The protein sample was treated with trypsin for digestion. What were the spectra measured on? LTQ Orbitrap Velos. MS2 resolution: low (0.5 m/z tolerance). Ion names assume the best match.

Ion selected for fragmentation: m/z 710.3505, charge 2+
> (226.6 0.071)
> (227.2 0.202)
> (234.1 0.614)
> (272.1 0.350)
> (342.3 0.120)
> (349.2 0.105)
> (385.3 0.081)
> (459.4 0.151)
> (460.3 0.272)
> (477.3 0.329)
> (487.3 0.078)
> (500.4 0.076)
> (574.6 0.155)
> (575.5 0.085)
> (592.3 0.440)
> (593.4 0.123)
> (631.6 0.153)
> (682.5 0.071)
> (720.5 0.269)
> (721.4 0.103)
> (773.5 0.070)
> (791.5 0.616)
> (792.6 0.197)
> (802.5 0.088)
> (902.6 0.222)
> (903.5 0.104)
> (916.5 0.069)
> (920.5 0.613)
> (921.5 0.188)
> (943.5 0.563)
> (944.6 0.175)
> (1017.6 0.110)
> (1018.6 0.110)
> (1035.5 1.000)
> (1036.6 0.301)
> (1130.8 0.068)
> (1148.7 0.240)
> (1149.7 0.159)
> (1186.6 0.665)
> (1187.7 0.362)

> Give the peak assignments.
y2 234.1, y3 349.2, y4 477.3, y5 592.3, y6 720.5, y7 791.5, y8 920.5, y9 1035.5, y10 1148.7, y11++ 631.6, b3 272.1, b4 385.3, b5 500.4, b9 943.5, b11 1186.6, y4-H2O 459.4, y4-NH3 460.3, y7-H2O 773.5, y8-H2O 902.6, y9-H2O 1017.6, b7-H2O 682.5, y5 M+1 593.4, y6 M+1 721.4, y7 M+1 792.6, y8-H2O M+1 903.5, y8 M+1 921.5, b9 M+1 944.6, y9 M+1 1036.6, y10 M+1 1149.7, b11 M+1 1187.7

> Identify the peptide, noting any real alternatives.
SALLDEAKDQDSK
Confidence: confident

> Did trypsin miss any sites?
1, on the C-terminal side of K8.

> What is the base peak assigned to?
m/z 1035.5, ion y9, the last 9 residues (DEAKDQDSK), charge 1+.